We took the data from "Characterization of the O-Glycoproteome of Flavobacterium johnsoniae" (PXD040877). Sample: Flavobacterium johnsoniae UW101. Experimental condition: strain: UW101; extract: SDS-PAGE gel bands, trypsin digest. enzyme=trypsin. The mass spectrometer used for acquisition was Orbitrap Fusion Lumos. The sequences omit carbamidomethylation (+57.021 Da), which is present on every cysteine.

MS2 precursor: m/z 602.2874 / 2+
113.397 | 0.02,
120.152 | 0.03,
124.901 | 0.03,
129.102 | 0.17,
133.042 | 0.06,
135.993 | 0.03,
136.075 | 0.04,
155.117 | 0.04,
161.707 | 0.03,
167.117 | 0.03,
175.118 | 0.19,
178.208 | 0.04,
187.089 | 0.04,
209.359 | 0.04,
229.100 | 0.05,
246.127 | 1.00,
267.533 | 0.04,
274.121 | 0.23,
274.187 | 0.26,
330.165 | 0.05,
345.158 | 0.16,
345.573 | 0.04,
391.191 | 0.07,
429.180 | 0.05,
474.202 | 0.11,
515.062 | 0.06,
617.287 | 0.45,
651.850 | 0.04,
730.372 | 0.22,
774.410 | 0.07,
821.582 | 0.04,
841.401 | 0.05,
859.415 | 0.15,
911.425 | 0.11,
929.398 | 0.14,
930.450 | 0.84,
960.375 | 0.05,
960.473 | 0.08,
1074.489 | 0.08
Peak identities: 175.118 (y_1), 391.191 (y_3), 617.287 (y_5), 730.372 (y_6), 859.415 (y_7), 930.450 (y_8), 274.121 (b_2), 345.158 (b_3), 474.202 (b_4), 841.401 (y_7-H2O), 133.042 (a_1), 246.127 (a_2)
Proposed peptide: CIAELPETDR [very high, 99%]
Mods: only the fixed ones; Formula: C49H82N14O19S; Matched intensity: 68%; Backbone bonds with an ion: 6 of 9; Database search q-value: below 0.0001; Organism: Flavobacterium johnsoniae; Neutral mass: 1202.560 Da; Residues whose order the peaks leave open: C1-I2, P6-E7, T8-D9